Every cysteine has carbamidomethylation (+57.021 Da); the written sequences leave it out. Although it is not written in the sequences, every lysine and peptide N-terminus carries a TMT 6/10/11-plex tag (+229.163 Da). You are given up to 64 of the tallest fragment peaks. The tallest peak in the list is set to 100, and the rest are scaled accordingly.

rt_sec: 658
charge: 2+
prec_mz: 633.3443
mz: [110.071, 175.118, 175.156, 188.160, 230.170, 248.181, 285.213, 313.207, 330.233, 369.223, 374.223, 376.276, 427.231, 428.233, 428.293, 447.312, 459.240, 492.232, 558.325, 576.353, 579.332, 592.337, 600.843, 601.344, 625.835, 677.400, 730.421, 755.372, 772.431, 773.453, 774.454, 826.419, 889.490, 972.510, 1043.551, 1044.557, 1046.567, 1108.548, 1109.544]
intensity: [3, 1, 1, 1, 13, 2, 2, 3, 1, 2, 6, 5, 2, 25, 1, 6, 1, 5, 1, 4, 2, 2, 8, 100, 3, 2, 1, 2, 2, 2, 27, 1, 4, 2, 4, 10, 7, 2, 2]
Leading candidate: M[Oxidation]DPTEAK, probability 99%
Calculated mass: 1264.6739 Da
Mass error: +0.1 ppm
Share of listed intensity explained: 73%
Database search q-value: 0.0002
Protein match: Hsp90 co-chaperone Cdc37 (CDC37, O57476)
Location: 329-335
Protein's organism: Gallus gallus
Residues the ladder does not order: none
What each peak is: 376.276 [y1+]; 447.312 [y2+]; 576.353 [y3+]; 677.400 [y4+]; 774.454 [y5+]; 889.490 [y6+]; 492.232 [b2+]; 428.233 [b2-CH4SO+]; 755.372 [b5-CH4SO+]; 826.419 [b6-CH4SO+]; 601.344 [precursor-CH4SO++]; 230.170 [whole tag]

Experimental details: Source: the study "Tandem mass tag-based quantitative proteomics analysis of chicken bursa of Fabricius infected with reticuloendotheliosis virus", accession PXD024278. Sample from Gallus gallus. Proteins were digested with trypsin. The mass spectrometer used was Q Exactive Plus, with HCD as the fragmentation method.